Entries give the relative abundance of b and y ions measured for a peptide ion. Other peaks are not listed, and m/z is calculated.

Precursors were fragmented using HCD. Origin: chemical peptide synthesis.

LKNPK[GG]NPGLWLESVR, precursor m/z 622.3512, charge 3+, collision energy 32
175.119   17% y1
242.186   20% b2
274.187   3% y2
356.229   22% b3
361.219   18% y3
482.272   5% b8^2
490.262   52% y4
528.795   19% y9^2
538.814   5% b9^2
603.346   78% y5
631.854   2% b10^2
695.420   5% b5
706.886   3% y11^2
755.412   22% y12^2
789.425   100% y6
809.463   18% b6
876.481   5% y14^2
902.509   23% y7
959.531   20% y8
963.537   6% b8
1056.584   43% y9
1076.621   11% b9
1170.627   14% y10

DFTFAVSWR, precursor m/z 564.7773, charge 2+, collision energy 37
175.119   27% y1
263.103   40% b2
364.150   13% b3
448.230   33% y3
547.299   51% y4
618.336   100% y5
765.404   77% y6
866.452   59% y7

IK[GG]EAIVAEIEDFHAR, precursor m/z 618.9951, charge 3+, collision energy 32
175.119   11% y1
192.111   4% y3^2
246.156   14% y2
265.645   6% y4^2
323.159   4% y5^2
335.200   2% b5^2
356.229   7% b2
383.215   15% y3
384.734   7% b6^2
387.680   8% y6^2
420.253   6% b7^2
444.222   17% y7^2
484.774   3% b8^2
485.272   9% b3
508.743   6% y8^2
530.283   43% y4
544.262   9% y9^2
556.309   25% b4
593.796   6% y10^2
645.310   55% y5
650.338   2% y11^2
669.393   57% b5
685.857   2% y12^2
750.378   3% y13^2
768.461   36% b6
774.353   100% y6
839.499   21% b7
871.447   3% y14^2
887.437   51% y7
968.541   28% b8
1016.480   31% y8
1087.517   40% y9
1186.585   11% y10
1299.669   2% y11
1370.706   2% y12

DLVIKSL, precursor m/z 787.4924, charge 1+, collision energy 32
219.134   2% y2
229.118   61% b2
328.187   100% b3
347.229   37% y3
441.271   12% b4
460.313   14% y4
559.381   3% y5
569.366   2% b5
656.398   14% b6

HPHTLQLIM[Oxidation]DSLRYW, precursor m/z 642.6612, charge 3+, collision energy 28
205.097   36% y1
235.119   21% b2
293.658   2% b5^2
357.688   85% b6^2
368.160   8% y2
372.178   2% b3
414.230   97% b7^2
470.772   20% b8^2
473.226   4% b4
493.724   15% y7^2
524.262   14% y3
544.289   10% b9^2
550.266   13% y8^2
586.310   12% b5
601.803   8% b10^2
606.808   3% y9^2
637.346   15% y4
645.319   3% b11^2
714.368   37% b6
724.378   24% y5
727.379   3% y11^2
779.912   9% b13^2
827.452   56% b7
839.405   56% y6
846.432   6% y13^2
861.443   6% b14^2
940.536   12% b8
986.440   100% y7
1099.524   17% y8
1212.608   6% y9

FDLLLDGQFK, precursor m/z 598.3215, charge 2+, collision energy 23
147.113   4% y1
263.103   45% b2
294.181   6% y2
376.187   68% b3
467.274   14% y8^2
479.261   17% y4
489.271   28% b4
594.288   49% y5
602.355   11% b5
707.372   100% y6
717.382   4% b6
820.456   48% y7
902.462   2% b8
933.540   31% y8
1048.567   8% y9

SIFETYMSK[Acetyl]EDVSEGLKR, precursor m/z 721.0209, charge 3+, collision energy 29
175.119   23% y1
201.123   63% b2
303.214   10% y2
348.192   12% b3
473.319   11% y4
477.234   3% b4
578.282   3% b5
601.822   15% y10^2
645.338   42% y11^2
689.394   38% y6
710.859   49% y12^2
788.462   23% y7
792.390   42% y13^2
842.914   100% y14^2
903.489   32% y8
907.435   43% y15^2
980.970   95% y16^2
1032.532   35% y9
1202.638   16% y10
1289.670   34% y11
1420.710   12% y12

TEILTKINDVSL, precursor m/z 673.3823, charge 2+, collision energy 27
132.102   15% y1
219.134   96% y2
231.098   100% b2
318.202   3% y3
344.182   46% b3
457.266   11% b4
514.785   32% b9^2
547.272   2% y5
558.313   10% b5
564.319   6% b10^2
607.835   14% b11^2
660.356   2% y6
686.408   4% b6
788.451   11% y7
799.492   13% b7
889.499   36% y8
913.535   6% b8
1002.583   35% y9
1028.562   37% b9
1115.667   29% y10
1127.631   30% b10
1214.663   5% b11